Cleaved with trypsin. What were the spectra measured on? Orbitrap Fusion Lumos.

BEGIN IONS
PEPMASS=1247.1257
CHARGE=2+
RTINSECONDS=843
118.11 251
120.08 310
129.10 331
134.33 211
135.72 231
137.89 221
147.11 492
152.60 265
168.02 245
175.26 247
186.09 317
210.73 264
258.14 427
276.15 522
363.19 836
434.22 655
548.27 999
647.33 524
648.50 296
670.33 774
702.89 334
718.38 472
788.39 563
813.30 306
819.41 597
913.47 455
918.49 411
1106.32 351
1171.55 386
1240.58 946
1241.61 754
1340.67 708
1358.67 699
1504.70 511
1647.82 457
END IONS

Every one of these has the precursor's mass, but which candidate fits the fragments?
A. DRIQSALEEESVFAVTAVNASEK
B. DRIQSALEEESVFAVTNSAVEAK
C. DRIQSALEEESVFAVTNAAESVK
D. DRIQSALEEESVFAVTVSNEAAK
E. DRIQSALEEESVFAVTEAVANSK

DRIQSALEEESVFAVTAVNASEK, choice A.

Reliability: high
Fragment matches:
120.08: F immonium
129.10: y1-H2O+
147.11: y1+
186.09: internal NA
258.14: y2-H2O+
276.15: y2+
363.19: y3+
434.22: y4+
548.27: y5+
647.33: y6+
670.33: b12-H2O++
718.38: y7+
788.39: b14++
819.41: y8+
913.47: b8+
918.49: y9+
1171.55: b10+
1240.58: b11-H2O+
1504.70: b13+